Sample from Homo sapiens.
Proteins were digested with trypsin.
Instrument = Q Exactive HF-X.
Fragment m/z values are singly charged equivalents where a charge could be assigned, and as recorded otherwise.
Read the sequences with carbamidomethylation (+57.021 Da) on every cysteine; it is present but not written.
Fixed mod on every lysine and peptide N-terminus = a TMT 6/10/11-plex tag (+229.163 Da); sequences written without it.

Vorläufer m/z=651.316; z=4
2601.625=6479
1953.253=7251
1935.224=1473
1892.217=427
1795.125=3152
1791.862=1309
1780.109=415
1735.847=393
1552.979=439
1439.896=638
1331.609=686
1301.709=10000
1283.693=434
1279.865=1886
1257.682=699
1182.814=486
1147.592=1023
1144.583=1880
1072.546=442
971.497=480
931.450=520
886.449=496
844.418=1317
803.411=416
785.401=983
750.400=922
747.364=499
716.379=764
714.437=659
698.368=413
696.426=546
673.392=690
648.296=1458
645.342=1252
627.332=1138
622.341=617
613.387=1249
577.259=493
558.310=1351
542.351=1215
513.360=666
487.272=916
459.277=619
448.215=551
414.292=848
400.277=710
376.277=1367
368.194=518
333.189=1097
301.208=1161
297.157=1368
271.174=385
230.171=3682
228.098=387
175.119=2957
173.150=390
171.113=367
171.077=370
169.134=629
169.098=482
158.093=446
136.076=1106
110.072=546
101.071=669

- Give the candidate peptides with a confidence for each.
  DAAASASTPAQAPTSDSPVAEDASR, 98%

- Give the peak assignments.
  230.171	whole tag
175.119	y(1)+
648.296	y(6)+
297.157	internal PAQ
558.310	b(4)+
844.418	y(8)+
645.342	b(5)+
627.332	b(5)-H2O+
333.189	y(3)+
785.401	b(7)-H2O+
487.272	b(3)+
716.379	b(6)+
1331.609	y(13)+
101.071	Q immonium
459.277	a(3)+
448.215	y(4)+
931.450	y(9)+
368.194	internal PAQA
747.364	y(7)+
886.449	b(8)-H2O+
577.259	y(5)+
158.093	y(1)-NH3+
1072.546	b(10)+
803.411	b(7)+
698.368	b(6)-H2O+

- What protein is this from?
  FAD-linked sulfhydryl oxidase ALR (GFER, P55789), residues 43 to 67.

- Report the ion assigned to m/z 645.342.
  Identity of m/z 645.342: b(5)+ - the first 5 residues (DAAAS), charge 1+.

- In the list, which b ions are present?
  b3, b4, b5, b6, b7 and b10.

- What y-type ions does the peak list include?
  y1, y3, y4, y5, y6, y7, y8, y9 and y13.